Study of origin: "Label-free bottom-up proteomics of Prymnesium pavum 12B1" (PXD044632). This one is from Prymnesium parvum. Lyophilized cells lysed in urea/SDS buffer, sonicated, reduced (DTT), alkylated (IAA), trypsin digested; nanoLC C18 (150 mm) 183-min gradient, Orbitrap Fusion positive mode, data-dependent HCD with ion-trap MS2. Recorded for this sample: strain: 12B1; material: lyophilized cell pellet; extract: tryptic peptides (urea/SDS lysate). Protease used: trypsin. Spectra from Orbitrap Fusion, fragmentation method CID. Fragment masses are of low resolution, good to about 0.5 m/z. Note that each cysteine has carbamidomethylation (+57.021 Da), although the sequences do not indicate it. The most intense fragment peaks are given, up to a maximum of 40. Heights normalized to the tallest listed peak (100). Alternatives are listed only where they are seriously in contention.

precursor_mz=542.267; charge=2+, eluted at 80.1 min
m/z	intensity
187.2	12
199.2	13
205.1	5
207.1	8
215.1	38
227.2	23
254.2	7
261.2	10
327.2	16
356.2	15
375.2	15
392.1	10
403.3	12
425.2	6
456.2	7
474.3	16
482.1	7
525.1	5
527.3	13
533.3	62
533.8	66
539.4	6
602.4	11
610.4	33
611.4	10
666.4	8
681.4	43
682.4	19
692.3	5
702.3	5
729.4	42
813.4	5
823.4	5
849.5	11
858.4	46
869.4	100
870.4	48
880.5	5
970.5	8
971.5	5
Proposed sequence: LTGMAAFMGGK (prob. 99%)
Modifications: none
Chemical formula: C47H78N12O13S2
Intensity explained: 63%
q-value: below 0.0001
Taxon: Prymnesium parvum
Annotated peaks: 261.2 (y3 +GGK) | 392.1 (y4 +M) | 539.4 (y5 +F) | 610.4 (y6 +A) | 681.4 (y7 +A) | 869.4 (y9 +GM) | 970.5 (y10 +T) | 215.1 (b2 +LT) | 403.3 (b4 +GM) | 474.3 (b5 +A) | 692.3 (b7 +AF) | 823.4 (b8 +M) | 880.5 (b9 +G) | 254.2 (b3-H2O) | 456.2 (b5-H2O) | 527.3 (b6-H2O) | 187.2 (a2) | 375.2 (y4-NH3 or a4) | 533.3 (precursor-H2O²⁺) | 611.4 (y6+i) | 682.4 (y7+i) | 870.4 (y9+i) | 971.5 (y10+i)